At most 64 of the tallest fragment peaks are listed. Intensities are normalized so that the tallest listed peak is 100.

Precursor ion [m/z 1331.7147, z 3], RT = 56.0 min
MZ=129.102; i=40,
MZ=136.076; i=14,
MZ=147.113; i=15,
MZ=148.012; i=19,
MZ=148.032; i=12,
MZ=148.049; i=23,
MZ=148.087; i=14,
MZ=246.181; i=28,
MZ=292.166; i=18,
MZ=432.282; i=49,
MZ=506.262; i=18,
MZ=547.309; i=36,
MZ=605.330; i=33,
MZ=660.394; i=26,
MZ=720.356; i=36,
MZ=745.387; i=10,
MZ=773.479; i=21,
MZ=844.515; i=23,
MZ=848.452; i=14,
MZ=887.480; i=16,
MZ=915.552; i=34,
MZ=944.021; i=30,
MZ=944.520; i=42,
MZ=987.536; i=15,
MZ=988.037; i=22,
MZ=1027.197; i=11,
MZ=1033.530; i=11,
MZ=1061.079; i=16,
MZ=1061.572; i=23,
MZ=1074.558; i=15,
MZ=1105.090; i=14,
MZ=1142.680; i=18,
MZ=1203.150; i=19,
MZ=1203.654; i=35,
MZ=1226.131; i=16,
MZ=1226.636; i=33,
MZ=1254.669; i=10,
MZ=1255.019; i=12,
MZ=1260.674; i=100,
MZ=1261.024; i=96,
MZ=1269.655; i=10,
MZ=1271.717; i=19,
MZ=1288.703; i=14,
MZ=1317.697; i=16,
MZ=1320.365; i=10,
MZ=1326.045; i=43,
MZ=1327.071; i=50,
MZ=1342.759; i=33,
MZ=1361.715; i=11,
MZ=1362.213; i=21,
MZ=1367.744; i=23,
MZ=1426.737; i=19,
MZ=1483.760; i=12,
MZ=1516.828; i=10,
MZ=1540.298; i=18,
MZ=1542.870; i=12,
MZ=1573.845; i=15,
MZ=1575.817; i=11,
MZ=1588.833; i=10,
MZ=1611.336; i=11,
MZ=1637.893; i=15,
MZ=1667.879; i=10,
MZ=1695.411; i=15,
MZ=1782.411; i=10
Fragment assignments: {"129.102": "y1-H2O+", "136.076": "Imm-Y", "147.113": "y1+", "246.181": "y2+", "292.166": "internal YK", "432.282": "y4+", "506.262": "b4+", "547.309": "y5+", "605.330": "b5+", "660.394": "y6+", "720.356": "b6+", "745.387": "b14++", "773.479": "y7+", "844.515": "y8+", "848.452": "b7+", "887.480": "b17++", "915.552": "y9+", "944.021": "b18++", "944.520": "b18++ iso1", "987.536": "b19++", "988.037": "b19++ iso1", "1033.530": "b9+", "1061.079": "b20++", "1061.572": "b20++ iso1", "1142.680": "y11+", "1203.150": "y23++", "1203.654": "y23++ iso1", "1226.131": "b23++", "1226.636": "b23++ iso1", "1269.655": "b24++", "1271.717": "y12+", "1326.045": "precursor-NH3+++", "1342.759": "y13+", "1361.715": "b26++", "1362.213": "b26++ iso1", "1542.870": "y15+", "1588.833": "b15+"}
Best match: VDYKVDKNANISAAVGKLSFSNESIAENIAALIDSVVK
Certainty: 0.99
Molecular formula: C176H290N46O59
Theoretical neutral mass: 3992.1106 Da
Backbone bonds with an ion: 24 of 37
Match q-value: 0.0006
Order not shown by the fragments: V1-K4, N8-A9, N10-A14, G16-K17, S21-E23, N28-I29, S35-V36

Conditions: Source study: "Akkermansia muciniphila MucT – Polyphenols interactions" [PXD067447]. Biological source: Akkermansia muciniphila ATCC BAA-835. Experimental condition: strain: MucT (ATCC BAA-835); material: cells; medium: basal medium; treatment: vehicle control; time: 21 h. Enzyme: trypsin. The instrument was Orbitrap Exploris 480, and the fragmentation method was HCD.